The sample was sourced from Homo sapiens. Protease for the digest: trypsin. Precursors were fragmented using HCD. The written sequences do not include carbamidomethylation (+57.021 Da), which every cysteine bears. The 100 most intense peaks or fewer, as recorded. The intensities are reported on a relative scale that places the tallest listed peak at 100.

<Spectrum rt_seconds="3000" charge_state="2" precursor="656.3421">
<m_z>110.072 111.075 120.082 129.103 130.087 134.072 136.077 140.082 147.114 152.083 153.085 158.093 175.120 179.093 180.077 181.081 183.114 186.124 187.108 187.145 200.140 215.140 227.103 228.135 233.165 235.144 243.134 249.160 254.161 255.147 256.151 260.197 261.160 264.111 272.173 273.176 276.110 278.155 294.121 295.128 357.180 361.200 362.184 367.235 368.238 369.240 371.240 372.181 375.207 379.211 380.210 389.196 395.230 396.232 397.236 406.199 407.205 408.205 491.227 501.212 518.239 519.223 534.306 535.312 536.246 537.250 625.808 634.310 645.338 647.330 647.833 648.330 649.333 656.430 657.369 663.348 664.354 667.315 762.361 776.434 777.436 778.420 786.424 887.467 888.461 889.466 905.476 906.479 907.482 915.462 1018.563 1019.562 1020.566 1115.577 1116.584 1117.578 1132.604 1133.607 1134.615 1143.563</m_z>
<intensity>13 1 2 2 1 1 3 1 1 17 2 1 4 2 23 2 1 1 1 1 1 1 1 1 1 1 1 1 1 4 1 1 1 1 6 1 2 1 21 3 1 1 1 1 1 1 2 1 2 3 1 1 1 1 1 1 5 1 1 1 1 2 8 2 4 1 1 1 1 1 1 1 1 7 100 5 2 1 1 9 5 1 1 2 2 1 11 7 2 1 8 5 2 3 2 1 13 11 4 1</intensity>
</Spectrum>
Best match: (ac)-HNIEIEYVPR
Confidence: 0.99
Formula: C59H90N16O18; Monoisotopic mass: 1310.6619 Da; Share of listed intensity explained: 62%; Species: Homo sapiens; Neutral mass: 1310.670 Da; Order not fixed by the main ion series: none
Marked peaks:
m/z 180.077: b1
m/z 294.121: b2
m/z 152.083: a1
m/z 1132.604: y9
m/z 110.072: imm(H)
m/z 905.476: y7
m/z 1133.607: y9 isotope
m/z 776.434: y6
m/z 1018.563: y8
m/z 534.306: y4
m/z 906.479: y7 isotope
m/z 272.173: y2
m/z 1019.562: y8 isotope
m/z 663.348: y5
m/z 407.205: b3
m/z 777.436: y6 isotope
m/z 255.147: y2-NH3
m/z 536.246: b4
m/z 1134.615: y9 2nd isotope
m/z 175.120: y1
m/z 379.211: a3
m/z 1115.577: y9-NH3
m/z 136.077: imm(Y)
m/z 664.354: y5 isotope
m/z 535.312: y4 isotope
m/z 1116.584: y9-NH3 isotope
m/z 276.110: b2-H2O
m/z 907.482: y7 2nd isotope
m/z 887.467: y7-H2O
m/z 1020.566: y8 2nd isotope
m/z 181.081: b1 isotope
m/z 371.240: y3
m/z 153.085: a1 isotope
m/z 519.223: b4-NH3
m/z 537.250: b4 isotope
m/z 228.135: internal NI
m/z 200.140: internal NI-CO
m/z 408.205: b3 isotope
m/z 357.180: internal NIE
m/z 648.330: parent-H2O++ 2nd isotope
m/z 647.330: parent-H2O++
m/z 158.093: y1-NH3
m/z 1117.578: y9-NH3 2nd isotope
m/z 647.833: parent-H2O++ isotope
m/z 645.338: y5-H2O
m/z 215.140: internal IE-CO
m/z 111.075: imm(H) isotope
m/z 256.151: y2-NH3 isotope
m/z 273.176: y2 isotope
m/z 406.199: internal IEY
m/z 372.181: internal EIE
m/z 243.134: internal IE
m/z 254.161: y2-H2O
m/z 389.196: b3-H2O
m/z 518.239: b4-H2O
m/z 380.210: a3 isotope